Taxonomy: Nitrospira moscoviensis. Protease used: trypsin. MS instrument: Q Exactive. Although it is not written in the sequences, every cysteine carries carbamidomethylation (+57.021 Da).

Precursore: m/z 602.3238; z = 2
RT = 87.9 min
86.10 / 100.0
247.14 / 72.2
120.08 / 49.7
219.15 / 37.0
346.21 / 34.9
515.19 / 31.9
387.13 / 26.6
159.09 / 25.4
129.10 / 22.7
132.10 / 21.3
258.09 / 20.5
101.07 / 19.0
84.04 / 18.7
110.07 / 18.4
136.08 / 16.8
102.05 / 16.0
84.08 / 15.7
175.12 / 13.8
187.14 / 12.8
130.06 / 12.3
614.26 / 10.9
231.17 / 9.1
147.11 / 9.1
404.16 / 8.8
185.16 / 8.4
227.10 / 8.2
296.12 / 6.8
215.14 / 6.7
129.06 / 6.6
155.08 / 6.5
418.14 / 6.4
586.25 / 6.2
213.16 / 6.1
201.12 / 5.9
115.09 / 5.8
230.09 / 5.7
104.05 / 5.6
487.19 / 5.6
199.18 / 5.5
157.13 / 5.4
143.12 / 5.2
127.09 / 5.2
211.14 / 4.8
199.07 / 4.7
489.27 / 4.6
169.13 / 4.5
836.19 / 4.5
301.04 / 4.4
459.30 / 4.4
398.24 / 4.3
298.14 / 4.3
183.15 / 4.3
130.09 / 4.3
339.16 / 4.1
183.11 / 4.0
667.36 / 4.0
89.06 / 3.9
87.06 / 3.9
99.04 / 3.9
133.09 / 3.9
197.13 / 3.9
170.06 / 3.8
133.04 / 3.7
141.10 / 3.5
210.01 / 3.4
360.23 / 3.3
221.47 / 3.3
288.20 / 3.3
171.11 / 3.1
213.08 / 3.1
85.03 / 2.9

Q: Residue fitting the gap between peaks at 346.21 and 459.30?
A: Gap: 113.09 | Match: leucine or isoleucine (L/I) | Residue mass: 113.08

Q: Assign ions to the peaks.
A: {"84.04": "E-H2O immonium", "86.10": "L/I immonium", "101.07": "Q immonium", "102.05": "E immonium", "120.08": "F immonium", "132.10": "y1", "133.04": "C(cam) immonium", "213.16": "y2-H2O", "219.15": "a2", "231.17": "y2", "247.14": "b2", "346.21": "b3", "360.23": "internal FVL", "387.13": "internal PCE", "418.14": "internal CEQ", "459.30": "b4", "515.19": "internal PCEQ", "614.26": "internal PCEQV"}

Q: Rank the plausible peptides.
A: VFVLPCEQVI [high]